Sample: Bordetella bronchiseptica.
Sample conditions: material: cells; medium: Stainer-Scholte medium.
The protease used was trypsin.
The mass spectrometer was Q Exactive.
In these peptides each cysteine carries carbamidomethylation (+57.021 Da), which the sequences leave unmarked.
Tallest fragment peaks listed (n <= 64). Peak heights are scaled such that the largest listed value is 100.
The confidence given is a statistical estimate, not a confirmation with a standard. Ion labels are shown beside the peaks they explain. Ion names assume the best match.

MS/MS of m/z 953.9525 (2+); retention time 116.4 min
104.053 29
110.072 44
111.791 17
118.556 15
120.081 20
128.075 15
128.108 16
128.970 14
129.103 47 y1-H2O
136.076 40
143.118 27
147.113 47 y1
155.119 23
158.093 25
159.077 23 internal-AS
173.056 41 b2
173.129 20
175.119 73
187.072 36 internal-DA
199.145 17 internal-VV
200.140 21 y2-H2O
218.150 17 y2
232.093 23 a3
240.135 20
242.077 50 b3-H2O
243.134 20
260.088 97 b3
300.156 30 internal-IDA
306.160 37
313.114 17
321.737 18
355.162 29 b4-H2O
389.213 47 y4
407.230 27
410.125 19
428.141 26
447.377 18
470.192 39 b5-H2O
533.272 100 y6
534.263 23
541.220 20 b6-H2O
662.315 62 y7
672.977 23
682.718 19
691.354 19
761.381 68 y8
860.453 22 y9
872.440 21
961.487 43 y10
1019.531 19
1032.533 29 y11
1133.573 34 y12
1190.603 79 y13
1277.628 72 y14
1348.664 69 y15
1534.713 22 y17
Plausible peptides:
  DGSIDAASGTATVVEGSGNAK	high
Molecular formula: C76H127N23O34
Explained intensity: 63%
Backbone bonds with an ion: 16 of 20
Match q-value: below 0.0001
Protein: Outer membrane lipoprotein Blc (L490_4386, A0ABR4RLI9)
Protein positions: 79-99
Taxon: Bordetella bronchiseptica